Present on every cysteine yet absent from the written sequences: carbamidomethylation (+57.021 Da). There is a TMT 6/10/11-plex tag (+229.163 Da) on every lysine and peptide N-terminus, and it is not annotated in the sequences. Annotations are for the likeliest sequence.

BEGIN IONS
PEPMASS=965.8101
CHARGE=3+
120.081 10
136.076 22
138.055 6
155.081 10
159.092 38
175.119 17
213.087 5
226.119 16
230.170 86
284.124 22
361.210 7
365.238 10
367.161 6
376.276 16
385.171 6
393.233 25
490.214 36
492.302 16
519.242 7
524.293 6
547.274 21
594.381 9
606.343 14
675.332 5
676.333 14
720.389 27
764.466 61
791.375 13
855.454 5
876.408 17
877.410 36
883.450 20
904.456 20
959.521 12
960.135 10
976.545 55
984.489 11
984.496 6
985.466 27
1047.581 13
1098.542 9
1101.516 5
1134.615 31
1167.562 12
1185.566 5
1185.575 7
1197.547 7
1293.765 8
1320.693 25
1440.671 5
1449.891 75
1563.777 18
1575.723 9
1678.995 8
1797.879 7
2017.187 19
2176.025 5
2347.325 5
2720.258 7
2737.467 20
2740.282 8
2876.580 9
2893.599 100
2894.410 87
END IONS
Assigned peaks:
| m/z | ion |
|---|---|
| 175.119 | y1 |
| 764.466 | y4 |
| 976.545 | y6 |
| 1047.581 | y7 |
| 524.293 | y7²⁺ |
| 1134.615 | y8 |
| 1320.693 | y9 |
| 1563.777 | y12 |
| 1797.879 | y14 |
| 2176.025 | y17 |
| 393.233 | b1 |
| 492.302 | b2 |
| 606.343 | b3 |
| 720.389 | b4 |
| 883.450 | b5 |
| 984.496 | b6 |
| 1098.542 | b7 |
| 1185.575 | b8 |
| 1575.723 | b12 |
| 959.521 | y6-NH3 |
| 1167.562 | b8-H2O |
| 365.238 | a1 |
| 855.454 | a5 |
| 960.135 | prec-NH3³⁺ |
| 284.124 | internal APD |
| 385.171 | internal APDT |
| 120.081 | imm(F) |
| 136.076 | imm(Y) |
| 159.092 | imm(W) |
| 230.170 | cleaved tag |
What it could be: {"YVNNYTNSFGGEWSAPDTMKR": "99%"}
Precursor error: +0.7 ppm
Matched intensity: 48%
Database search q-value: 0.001
Species: Homo sapiens
Measured neutral mass: 2894.408 Da
Order taken from the database: G10-E12, P16-D17, T18-K20

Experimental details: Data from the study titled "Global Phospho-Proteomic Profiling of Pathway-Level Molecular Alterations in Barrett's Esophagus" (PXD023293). Species of origin: Homo sapiens. Conditions of this sample: material: esophageal biopsy; multiplexed: Barrett's esophagus, paired adjacent normal and non-Barrett's control biopsies. Peptides were produced with trypsin as the protease. The mass spectrometer used for acquisition was Q Exactive HF-X. Where isotope peaks gave a fragment's charge, it was converted to its singly charged m/z.